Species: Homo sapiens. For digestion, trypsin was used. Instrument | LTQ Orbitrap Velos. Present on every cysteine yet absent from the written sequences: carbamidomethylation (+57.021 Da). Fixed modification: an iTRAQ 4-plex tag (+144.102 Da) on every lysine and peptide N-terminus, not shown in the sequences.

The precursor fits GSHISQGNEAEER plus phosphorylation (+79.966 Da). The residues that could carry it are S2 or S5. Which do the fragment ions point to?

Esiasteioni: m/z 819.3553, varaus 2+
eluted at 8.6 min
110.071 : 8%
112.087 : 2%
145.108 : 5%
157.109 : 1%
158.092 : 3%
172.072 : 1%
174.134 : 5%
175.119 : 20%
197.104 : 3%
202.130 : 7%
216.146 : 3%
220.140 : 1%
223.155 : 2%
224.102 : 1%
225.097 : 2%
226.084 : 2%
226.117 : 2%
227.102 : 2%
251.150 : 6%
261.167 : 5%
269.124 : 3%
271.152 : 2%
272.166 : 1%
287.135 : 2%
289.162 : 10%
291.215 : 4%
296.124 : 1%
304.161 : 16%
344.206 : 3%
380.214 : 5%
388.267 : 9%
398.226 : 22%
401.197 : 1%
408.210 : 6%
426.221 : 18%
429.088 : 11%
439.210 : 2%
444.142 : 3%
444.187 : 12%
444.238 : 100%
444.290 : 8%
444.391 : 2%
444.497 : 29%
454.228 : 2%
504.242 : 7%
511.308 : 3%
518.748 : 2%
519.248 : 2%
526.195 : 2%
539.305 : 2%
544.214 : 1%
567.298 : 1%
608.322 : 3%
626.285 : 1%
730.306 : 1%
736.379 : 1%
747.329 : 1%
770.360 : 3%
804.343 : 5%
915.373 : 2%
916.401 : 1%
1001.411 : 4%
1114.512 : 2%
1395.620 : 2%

The fragment evidence, b2+ at 289.162, b3+ at 426.221 and b4+ at 539.305, agrees with S5 but not with S2. The site turns out to be S5: GSHIS(+79.97)QGNEAEER.

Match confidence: 99%
Peak assignments: 175.119 = y1+; 304.161 = y2+; 504.242 = y4+; 747.329 = y6+; 804.343 = y7+; 202.130 = b1+; 289.162 = b2+; 426.221 = b3+; 539.305 = b4+; 157.109 = y1-H2O+; 158.092 = y1-NH3+; 287.135 = y2-NH3+; 730.306 = y6-NH3+; 915.373 = y8-NH3+; 1114.512 = y10-H3PO4+; 626.285 = y11-H3PO4++; 271.152 = b2-H2O+; 408.210 = b3-H2O+; 608.322 = b5-H3PO4+; 736.379 = b6-H3PO4+; 454.228 = b8-H3PO4++; 518.748 = b9-H3PO4++; 174.134 = a1+; 261.167 = a2+; 398.226 = a3+; 511.308 = a4+; 770.360 = p-H3PO4++; 172.072 = int. GN; 197.104 = int. SH-CO; 223.155 = int. HI-CO; 225.097 = int. SH; 251.150 = int. HI; 110.071 = H immonium; 112.087 = R-NH3 immonium; 145.108 = cleaved tag; 519.248 = b9-H3PO4++ iso1